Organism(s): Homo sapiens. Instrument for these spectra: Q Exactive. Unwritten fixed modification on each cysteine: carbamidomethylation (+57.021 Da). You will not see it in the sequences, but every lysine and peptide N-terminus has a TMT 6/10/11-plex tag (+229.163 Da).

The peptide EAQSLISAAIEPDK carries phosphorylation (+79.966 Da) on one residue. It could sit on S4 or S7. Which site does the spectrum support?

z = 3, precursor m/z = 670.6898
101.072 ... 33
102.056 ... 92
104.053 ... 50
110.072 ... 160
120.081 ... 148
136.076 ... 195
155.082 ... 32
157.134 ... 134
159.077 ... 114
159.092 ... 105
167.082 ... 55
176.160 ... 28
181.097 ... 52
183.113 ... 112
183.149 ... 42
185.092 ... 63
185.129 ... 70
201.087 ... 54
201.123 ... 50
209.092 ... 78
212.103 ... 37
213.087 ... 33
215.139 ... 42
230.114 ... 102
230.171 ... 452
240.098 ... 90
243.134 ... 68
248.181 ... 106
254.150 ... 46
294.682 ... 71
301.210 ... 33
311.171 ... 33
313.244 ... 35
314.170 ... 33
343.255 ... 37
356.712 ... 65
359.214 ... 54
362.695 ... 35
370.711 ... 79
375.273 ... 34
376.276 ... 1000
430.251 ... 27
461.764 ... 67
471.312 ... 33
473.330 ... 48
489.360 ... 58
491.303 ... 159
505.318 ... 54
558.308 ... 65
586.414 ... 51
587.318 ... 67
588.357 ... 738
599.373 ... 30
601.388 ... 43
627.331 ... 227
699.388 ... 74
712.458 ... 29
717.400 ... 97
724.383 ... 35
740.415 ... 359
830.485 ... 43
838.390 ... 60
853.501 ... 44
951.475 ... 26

S4 is the site: EAQS[+79.9663]LISAAIEPDK. With the modification on S4 there is a fit to b5 at 838.390 and b6 at 951.475; with it on S7 there is not.

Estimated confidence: confident, 99%
Peak annotations: immonium Q at 101.07, immonium E at 102.06, int. AI-CO at 157.13, int. SA at 159.08, int. IS-H2O at 183.11, int. PD-CO at 185.09, int. AI at 185.13, int. IS at 201.12, int. SAA-H2O at 212.10, int. PD at 213.09, int. IE-CO at 215.14, int. SAA at 230.11, whole tag at 230.17, int. IE at 243.13, y3 2+ at 294.68, int. AIE at 314.17, b1 at 359.21, y1 at 376.28, b2 at 430.25, y2 at 491.30, b3 at 558.31, y3 at 588.36, b4-H3PO4 at 627.33, y4-H2O at 699.39, y4 at 717.40, b5-H3PO4 at 740.42, y5 at 830.49, b5 at 838.39, b6-H3PO4 at 853.50, b6 at 951.48